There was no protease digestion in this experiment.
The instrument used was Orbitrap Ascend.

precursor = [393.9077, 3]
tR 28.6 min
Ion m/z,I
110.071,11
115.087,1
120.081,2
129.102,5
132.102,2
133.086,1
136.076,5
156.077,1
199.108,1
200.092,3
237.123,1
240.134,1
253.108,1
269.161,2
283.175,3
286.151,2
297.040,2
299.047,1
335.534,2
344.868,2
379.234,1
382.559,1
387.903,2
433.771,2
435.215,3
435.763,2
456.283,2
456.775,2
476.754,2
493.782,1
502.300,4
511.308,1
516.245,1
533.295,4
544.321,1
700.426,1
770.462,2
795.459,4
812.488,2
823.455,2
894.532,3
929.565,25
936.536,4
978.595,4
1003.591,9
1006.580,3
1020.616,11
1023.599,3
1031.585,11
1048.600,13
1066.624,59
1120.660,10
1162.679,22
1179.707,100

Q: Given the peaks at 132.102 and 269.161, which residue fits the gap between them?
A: Delta = 137.059; match: histidine (H) (residue mass 137.059).

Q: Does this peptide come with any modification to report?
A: Negative.

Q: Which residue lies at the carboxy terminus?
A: The residue is leucine or isoleucine (L/I).

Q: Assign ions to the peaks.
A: 110.071 is H immonium, 132.102 is y1, 269.161 is y2, 286.151 is b2, 387.903 is prec-H2O+++, 456.283 is b7++, 795.459 is b6-NH3, 812.488 is b6, 894.532 is b7-NH3, 1006.580 is y8-NH3, 1020.616 is a8, 1023.599 is y8, 1031.585 is b8-NH3, 1048.600 is b8, 1179.707 is prec

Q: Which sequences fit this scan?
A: REITRRVHL
How sure: almost certain

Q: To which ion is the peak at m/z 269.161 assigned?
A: At m/z 269.161: y2, corresponding to the last 2 residues (HL), charge 1+.

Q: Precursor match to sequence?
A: m/z calculated: 393.9072. Resulting error: +1.4 ppm.